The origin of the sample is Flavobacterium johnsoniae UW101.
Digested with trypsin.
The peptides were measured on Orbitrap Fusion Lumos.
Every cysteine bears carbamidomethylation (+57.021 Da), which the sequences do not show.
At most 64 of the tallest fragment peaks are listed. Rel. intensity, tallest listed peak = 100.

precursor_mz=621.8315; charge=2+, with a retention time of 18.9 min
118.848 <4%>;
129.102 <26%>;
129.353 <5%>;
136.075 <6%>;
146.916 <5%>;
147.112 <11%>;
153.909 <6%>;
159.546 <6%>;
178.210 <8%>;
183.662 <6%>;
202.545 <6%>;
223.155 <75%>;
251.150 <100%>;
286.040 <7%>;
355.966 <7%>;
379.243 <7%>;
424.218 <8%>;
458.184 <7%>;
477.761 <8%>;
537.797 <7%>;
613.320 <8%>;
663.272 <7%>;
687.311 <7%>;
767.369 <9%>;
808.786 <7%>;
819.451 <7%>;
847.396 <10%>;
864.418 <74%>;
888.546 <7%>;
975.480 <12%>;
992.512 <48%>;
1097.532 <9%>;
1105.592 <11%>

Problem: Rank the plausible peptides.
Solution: HLKPTGANYNK (confidence 0.99)

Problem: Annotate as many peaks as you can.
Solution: 129.10: y(1)-H2O+, 136.08: Y immonium, 147.11: y(1)+, 223.16: a(2)+, 251.15: b(2)+, 379.24: b(3)+, 424.22: y(3)+, 613.32: precursor-NH3++, 767.37: y(7)+, 819.45: b(8)+, 847.40: y(8)-NH3+, 864.42: y(8)+, 975.48: y(9)-NH3+, 992.51: y(9)+, 1105.59: y(10)+

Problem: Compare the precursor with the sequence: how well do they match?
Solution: The expected m/z is 621.8331, making the error -2.6 ppm.

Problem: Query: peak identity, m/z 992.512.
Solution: m/z 992.512 is identified as y(9)+, representing the last 9 residues (KPTGANYNK), charge 1+.